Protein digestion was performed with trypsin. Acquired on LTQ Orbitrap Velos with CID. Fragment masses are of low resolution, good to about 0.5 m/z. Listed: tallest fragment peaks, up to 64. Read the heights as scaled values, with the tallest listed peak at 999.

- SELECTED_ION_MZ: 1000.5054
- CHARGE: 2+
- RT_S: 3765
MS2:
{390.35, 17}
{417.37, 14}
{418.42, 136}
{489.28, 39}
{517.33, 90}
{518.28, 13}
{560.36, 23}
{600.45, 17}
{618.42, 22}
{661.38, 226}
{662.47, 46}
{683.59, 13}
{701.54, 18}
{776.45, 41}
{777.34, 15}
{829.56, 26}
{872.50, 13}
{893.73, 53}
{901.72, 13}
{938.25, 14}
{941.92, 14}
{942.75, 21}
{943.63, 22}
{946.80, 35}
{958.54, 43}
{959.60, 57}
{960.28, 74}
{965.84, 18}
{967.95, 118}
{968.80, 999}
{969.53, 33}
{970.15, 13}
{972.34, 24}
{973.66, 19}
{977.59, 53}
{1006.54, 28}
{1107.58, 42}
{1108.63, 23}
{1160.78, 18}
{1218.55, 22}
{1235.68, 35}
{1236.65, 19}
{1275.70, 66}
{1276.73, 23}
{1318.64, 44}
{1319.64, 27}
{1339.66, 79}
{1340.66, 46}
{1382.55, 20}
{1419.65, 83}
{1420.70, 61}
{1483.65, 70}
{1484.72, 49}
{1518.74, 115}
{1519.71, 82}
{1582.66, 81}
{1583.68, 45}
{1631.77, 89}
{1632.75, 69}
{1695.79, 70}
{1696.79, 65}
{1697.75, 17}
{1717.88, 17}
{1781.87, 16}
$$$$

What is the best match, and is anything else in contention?
[+304.2054]-LVTM[+15.9949]QIW[+31.9898]DTAGQER
Conf.: 90%
Other candidates: none found

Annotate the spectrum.
y(6)	661.38
b(1)	418.42
b(2)	517.33
y(13)	1582.66
b(8)	1339.66
y(12)	1483.65
y(12) isotope	1484.72
y(6) isotope	662.47
b(8) isotope	1340.66
y(13) isotope	1583.68
y(9)	1107.58
y(7)	776.45
y(10)	1235.68
b(6)	1006.54
y(9) isotope	1108.63
y(5)	560.36
y(10)-NH3	1218.55
b(3)	618.42
y(10) isotope	1236.65
y(7) isotope	777.34
b(2) isotope	518.28